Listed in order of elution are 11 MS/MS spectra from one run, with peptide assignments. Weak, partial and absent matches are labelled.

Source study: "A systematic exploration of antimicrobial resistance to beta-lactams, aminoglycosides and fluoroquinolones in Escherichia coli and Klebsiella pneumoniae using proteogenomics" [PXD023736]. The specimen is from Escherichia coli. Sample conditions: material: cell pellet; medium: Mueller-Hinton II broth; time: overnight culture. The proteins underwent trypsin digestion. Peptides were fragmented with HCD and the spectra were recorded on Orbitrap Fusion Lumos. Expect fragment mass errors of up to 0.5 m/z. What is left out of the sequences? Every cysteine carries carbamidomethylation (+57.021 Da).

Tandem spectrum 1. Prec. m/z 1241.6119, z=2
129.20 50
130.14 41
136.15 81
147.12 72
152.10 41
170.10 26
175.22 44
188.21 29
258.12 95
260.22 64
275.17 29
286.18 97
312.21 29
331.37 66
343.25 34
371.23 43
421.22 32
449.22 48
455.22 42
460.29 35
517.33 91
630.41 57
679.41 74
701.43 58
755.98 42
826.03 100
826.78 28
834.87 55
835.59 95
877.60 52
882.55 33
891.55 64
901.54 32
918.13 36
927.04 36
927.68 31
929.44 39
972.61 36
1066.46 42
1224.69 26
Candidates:
* GDLYIDDHHTVEDTGLALGEALK [0.99]
Mass error: +2.8 ppm | Measured neutral mass: 2481.209 Da | Residues whose order the peaks leave open: G1-L3, I5-H8, T10-D13, T14-G15
Fragment annotation: 147.12: y1 | 260.22: y2 | 331.37: y3 | 460.29: y4 | 517.33: y5 | 630.41: y6 | 701.43: y7 | 972.61: y10 | 286.18: b3 | 449.22: b4 | 929.44: b8 | 1066.46: b9 | 755.98: b13(2+) | 834.87: b15(2+) | 891.55: b16(2+) | 927.04: b17(2+) | 129.20: y1-H2O | 258.12: a3 | 421.22: a4 | 136.15: imm. Y

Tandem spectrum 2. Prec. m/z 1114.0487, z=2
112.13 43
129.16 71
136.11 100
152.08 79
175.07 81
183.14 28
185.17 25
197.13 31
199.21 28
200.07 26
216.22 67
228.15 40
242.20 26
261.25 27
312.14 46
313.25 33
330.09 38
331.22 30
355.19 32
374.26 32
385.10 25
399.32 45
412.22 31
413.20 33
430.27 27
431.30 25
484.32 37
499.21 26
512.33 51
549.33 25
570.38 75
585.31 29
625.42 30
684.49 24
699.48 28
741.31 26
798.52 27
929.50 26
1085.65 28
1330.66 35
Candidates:
* QSDVVVAVVGEAQGMAHEASSR [0.90]
Mass error: +5.8 ppm | Measured neutral mass: 2226.083 Da | Residues whose order the peaks leave open: Q1-S2, D3-V4, V5-A7, G10-H17, E18-S21
Fragment annotation: 175.07: y1 | 549.33: y5 | 1330.66: y13 | 216.22: b2 | 430.27: b4 | 699.48: b7 | 798.52: b8 | 199.21: b2-NH3 | 412.22: b4-H2O | 413.20: b4-NH3 | 512.33: b5-NH3

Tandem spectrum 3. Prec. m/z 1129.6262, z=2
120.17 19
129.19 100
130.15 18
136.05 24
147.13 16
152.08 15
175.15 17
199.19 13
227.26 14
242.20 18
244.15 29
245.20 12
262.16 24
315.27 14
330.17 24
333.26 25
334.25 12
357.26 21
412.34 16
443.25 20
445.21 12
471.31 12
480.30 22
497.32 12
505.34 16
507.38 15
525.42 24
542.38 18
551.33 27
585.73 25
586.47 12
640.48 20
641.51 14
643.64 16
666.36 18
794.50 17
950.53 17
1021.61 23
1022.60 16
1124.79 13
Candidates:
* LGIKLDKDQLIAGVQDAFADK [0.99]
Mass error: +2.7 ppm | Measured neutral mass: 2257.238 Da | Residues whose order the peaks leave open: L1-K4, K7-L10, G13-V14
Fragment annotation: 147.13: y1 | 262.16: y2 | 333.26: y3 | 480.30: y4 | 551.33: y5 | 666.36: y6 | 794.50: y7 | 950.53: y9 | 1021.61: y10 | 412.34: b4 | 525.42: b5 | 640.48: b6 | 1124.79: b10 | 129.19: y1-H2O | 244.15: y2-H2O | 315.27: y3-H2O | 507.38: b5-H2O | 120.17: imm. F | 1022.60: y10+i

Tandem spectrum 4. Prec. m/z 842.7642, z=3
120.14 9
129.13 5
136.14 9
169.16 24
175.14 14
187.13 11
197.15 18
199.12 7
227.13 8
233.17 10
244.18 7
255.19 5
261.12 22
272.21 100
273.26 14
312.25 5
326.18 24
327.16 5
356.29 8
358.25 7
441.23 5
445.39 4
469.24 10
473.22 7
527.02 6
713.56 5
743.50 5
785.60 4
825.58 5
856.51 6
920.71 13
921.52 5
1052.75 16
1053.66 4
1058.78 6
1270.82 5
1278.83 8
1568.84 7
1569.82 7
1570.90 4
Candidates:
* DVPVEFPQGLGLVTICEREDPR [0.60]
* none of these [0.40]
Measured neutral mass: 2525.271 Da
Fragment annotation: 175.14: y1 | 272.21: y2 | 920.71: y16(2+) | 1058.78: y18(2+) | 312.25: b3 | 255.19: y2-NH3 | 197.15: b2-H2O | 187.13: a2 | 120.14: imm. F

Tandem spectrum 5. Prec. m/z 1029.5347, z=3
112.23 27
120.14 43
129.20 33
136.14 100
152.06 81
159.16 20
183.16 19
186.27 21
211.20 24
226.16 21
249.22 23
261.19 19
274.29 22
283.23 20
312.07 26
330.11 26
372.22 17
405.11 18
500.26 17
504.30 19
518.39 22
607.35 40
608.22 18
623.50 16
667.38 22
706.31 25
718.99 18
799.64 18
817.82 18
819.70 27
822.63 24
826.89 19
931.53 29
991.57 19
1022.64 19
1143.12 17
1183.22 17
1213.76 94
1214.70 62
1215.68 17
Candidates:
* LPFAYAKDGISYTFSIVPNALGKDDEVR [0.60]
* none of these [0.40]
Measured neutral mass: 3085.582 Da
Fragment annotation: 274.29: y2 | 518.39: y4 | 931.53: y8 | 1213.76: y11 | 607.35: y11(2+) | 211.20: b2 | 500.26: y4-H2O | 822.63: b15-H2O(2+) | 183.16: a2 | 120.14: imm. F | 136.14: imm. Y | 1214.70: y11+i

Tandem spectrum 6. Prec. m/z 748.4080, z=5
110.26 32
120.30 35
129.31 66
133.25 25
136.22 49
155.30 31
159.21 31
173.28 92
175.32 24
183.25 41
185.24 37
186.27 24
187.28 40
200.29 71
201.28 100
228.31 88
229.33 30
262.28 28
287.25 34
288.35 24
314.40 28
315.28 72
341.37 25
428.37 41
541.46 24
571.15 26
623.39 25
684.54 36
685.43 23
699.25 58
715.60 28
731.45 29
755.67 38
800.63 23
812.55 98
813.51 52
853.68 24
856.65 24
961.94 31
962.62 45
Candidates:
* TVINIPGCPPNPHNFLATVAHIITYGKPPKLDDK [0.90]
Mass error: +7.3 ppm | Measured neutral mass: 3737.004 Da | Residues whose order the peaks leave open: T1-V2, P6-C8, P9-K27, P29-D32, D33-K34
Fragment annotation: 262.28: y2 | 715.60: y6 | 812.55: y7 | 961.94: y26(3+) | 201.28: b2 | 314.40: b3 | 428.37: b4 | 541.46: b5 | 173.28: a2 | 110.26: imm. H | 120.30: imm. F | 136.22: imm. Y | 813.51: y7+i

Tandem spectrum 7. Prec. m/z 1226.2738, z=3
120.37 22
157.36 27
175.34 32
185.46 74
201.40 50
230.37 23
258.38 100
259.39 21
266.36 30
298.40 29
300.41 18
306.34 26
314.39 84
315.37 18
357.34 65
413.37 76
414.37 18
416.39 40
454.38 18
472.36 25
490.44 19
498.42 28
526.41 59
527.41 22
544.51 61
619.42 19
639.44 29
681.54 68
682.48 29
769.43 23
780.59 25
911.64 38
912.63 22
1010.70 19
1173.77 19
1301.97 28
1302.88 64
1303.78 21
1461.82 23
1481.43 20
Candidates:
* LAEVTGFPCVPAEDLIEATSDCGAYVMVHGALKR [0.90]
Mass error: +7.1 ppm | Measured neutral mass: 3675.800 Da | Residues whose order the peaks leave open: L1-E3, T5-D21, G23-A24, G30-A31, L32-K33
Fragment annotation: 175.34: y1 | 416.39: y3 | 544.51: y5 | 681.54: y6 | 780.59: y7 | 911.64: y8 | 1010.70: y9 | 1173.77: y10 | 1301.97: y12 | 1461.82: y13 | 314.39: b3 | 413.37: b4 | 526.41: y5-H2O | 120.37: imm. F | 414.37: b4+i | 682.48: y6+i | 912.63: y8+i

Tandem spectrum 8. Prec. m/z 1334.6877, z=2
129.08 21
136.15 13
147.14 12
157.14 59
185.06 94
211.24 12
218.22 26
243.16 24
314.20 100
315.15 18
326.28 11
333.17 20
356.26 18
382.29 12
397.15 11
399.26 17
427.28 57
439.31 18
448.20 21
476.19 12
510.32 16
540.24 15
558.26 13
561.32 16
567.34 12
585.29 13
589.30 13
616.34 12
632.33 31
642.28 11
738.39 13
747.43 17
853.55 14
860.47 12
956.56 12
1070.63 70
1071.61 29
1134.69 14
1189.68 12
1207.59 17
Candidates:
* AIELLGTMQGGYNIHPLIDALDDAK [0.99]
Mass error: +1.1 ppm | Measured neutral mass: 2667.361 Da | Residues whose order the peaks leave open: A1-I2, G6-G11, Y12-I14, P16-L17
Fragment annotation: 147.14: y1 | 218.22: y2 | 333.17: y3 | 448.20: y4 | 561.32: y5 | 632.33: y6 | 747.43: y7 | 860.47: y8 | 1070.63: y10 | 1207.59: y11 | 185.06: b2 | 314.20: b3 | 427.28: b4 | 540.24: b5 | 1071.61: b11 | 129.08: y1-H2O | 956.56: y9-NH3 | 1189.68: y11-H2O | 157.14: a2 | 399.26: a4 | 136.15: imm. Y

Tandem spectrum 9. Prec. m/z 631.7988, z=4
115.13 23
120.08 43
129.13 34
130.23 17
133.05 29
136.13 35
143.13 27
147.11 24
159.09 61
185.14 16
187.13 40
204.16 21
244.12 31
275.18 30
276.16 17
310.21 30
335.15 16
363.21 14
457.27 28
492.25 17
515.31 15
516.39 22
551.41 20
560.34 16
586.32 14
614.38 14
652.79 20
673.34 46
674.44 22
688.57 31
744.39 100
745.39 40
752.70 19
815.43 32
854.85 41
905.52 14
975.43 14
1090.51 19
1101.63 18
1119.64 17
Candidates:
* AAGYELGKDITLAMDCAASEFYK [0.99]
Mass error: -0.0 ppm | Measured neutral mass: 2523.166 Da | Residues whose order the peaks leave open: G3-Y4, L6-D9, I10-T11, L12-A13
Fragment annotation: 147.11: y1 | 310.21: y2 | 457.27: y3 | 586.32: y4 | 673.34: y5 | 744.39: y6 | 815.43: y7 | 975.43: y8 | 1090.51: y9 | 143.13: b2 | 363.21: b4 | 492.25: b5 | 905.52: b9 | 1119.64: b11 | 560.34: b11(2+) | 652.79: b13(2+) | 129.13: y1-H2O | 1101.63: b11-H2O | 551.41: b11-H2O(2+) | 115.13: a2 | 120.08: imm. F | 136.13: imm. Y | 674.44: y5+i | 745.39: y6+i

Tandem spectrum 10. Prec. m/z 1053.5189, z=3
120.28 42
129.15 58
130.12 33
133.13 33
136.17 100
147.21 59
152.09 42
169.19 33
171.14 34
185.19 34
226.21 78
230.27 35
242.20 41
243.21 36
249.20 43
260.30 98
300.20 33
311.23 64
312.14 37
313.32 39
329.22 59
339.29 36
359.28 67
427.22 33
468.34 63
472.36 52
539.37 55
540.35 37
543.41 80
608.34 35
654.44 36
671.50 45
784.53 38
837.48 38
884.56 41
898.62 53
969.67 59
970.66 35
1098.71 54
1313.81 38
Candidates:
* YLSDETQYFCPAGLEASQEANLQALVLK [0.90]
Mass error: +2.2 ppm | Measured neutral mass: 3157.535 Da | Residues whose order the peaks leave open: Y1-E5, T6-Q7, Y8-A16, S17-Q18
Fragment annotation: 147.21: y1 | 260.30: y2 | 359.28: y3 | 472.36: y4 | 543.41: y5 | 671.50: y6 | 784.53: y7 | 898.62: y8 | 969.67: y9 | 1098.71: y10 | 1313.81: y12 | 608.34: b5 | 837.48: b7 | 129.15: y1-H2O | 242.20: y2-H2O | 249.20: a2 | 120.28: imm. F | 136.17: imm. Y | 970.66: y9+i

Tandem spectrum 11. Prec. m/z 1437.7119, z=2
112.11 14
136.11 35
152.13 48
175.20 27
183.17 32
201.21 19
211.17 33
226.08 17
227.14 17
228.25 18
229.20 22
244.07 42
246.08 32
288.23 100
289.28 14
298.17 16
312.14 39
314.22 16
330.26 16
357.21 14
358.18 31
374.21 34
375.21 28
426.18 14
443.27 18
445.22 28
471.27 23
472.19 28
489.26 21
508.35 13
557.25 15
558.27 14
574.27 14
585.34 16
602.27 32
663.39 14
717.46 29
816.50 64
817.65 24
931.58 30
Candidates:
* MNENLPLYAFANTYSTLDVSLNDLR [0.90]
Mass error: +6.5 ppm | Measured neutral mass: 2873.409 Da | Residues whose order the peaks leave open: M1-N2, P6-L17, S20-D23
Fragment annotation: 175.20: y1 | 288.23: y2 | 717.46: y6 | 816.50: y7 | 931.58: y8 | 246.08: b2 | 375.21: b3 | 489.26: b4 | 602.27: b5 | 228.25: b2-H2O | 229.20: b2-NH3 | 357.21: b3-H2O | 358.18: b3-NH3 | 471.27: b4-H2O | 472.19: b4-NH3 | 585.34: b5-NH3 | 574.27: a5 | 136.11: imm. Y | 817.65: y7+i